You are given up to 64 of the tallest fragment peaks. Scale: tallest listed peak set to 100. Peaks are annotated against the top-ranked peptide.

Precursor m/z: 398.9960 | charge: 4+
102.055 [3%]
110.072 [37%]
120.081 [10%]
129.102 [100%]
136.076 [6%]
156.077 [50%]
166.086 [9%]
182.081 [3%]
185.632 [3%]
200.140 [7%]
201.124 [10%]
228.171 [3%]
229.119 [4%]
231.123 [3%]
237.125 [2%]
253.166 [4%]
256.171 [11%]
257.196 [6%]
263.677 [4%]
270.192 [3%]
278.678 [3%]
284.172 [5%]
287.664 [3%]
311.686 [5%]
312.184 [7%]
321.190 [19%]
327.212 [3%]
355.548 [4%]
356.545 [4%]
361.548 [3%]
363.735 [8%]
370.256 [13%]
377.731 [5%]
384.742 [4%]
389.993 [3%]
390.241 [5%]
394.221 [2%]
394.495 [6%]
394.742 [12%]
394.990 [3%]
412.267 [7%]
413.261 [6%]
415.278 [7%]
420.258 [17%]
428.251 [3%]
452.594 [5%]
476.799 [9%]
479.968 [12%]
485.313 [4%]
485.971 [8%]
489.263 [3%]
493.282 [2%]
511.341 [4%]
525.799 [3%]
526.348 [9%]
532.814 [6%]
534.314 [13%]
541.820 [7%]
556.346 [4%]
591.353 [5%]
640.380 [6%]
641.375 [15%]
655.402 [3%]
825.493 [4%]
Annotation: y(1)+ 156.077 | y(2)+ 284.172 | y(3)+ 412.267 | y(4)++ 256.171 | y(5)+ 640.380 | y(6)++ 384.742 | y(7)++ 420.258 | y(8)++ 476.799 | y(9)++ 534.314 | y(9)+++ 356.545 | b(2)+ 270.192 | b(3)+ 327.212 | b(5)+ 526.348 | b(5)++ 263.677 | b(6)+ 641.375 | b(6)++ 321.190 | b(7)++ 377.731 | b(8)+ 825.493 | b(10)++ 541.820 | b(10)+++ 361.548 | b(11)++ 591.353 | b(12)++ 655.402 | b(13)+++ 479.968 | y(5)-H2O++ 311.686 | y(9)-NH3++ 525.799 | b(2)-NH3+ 253.166 | b(6)-H2O++ 312.184 | b(10)-H2O++ 532.814 | p-H2O++++ 394.495 | p-NH3++++ 394.742 | internal-AK 200.140 | internal-DI-CO 201.124 | internal-VK 228.171 | internal-DI 229.119 | internal-KK 257.196 | internal-RGAK 413.261 | internal-AKDI 428.251 | imm E 102.055 | imm H 110.072 | p-NH3++++ M+1 394.990
Best candidate: IRGAKDIAKEVKKH
P(correct): 99%
Mods: none
Elemental formula: C70H125N23O19
Calculated mass: 1591.9522 Da
Error: +1.7 ppm
Intensity explained: 61%
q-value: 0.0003
Source protein: Synaptic vesicle glycoprotein 2A (SV2A, Q7L0J3)
Measured neutral mass: 1591.955 Da
Order not fixed by the main ion series: I1-R2, A4-K5

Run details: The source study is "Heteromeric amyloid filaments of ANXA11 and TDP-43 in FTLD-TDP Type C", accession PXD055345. This one is from Homo sapiens. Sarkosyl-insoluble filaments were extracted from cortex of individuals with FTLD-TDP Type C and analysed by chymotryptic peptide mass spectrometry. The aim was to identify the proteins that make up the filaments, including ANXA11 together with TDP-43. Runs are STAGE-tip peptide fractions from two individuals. Conditions of this sample: material: prefrontal cortex, sarkosyl-insoluble filament extract; clinical group: FTLD-TDP type C; extract: sarkosyl-insoluble, chymotrypsin digest; fraction: 3. Peptides were produced with chymotrypsin as the protease. For these measurements the instrument was Q Exactive Plus and fragmentation was done by HCD.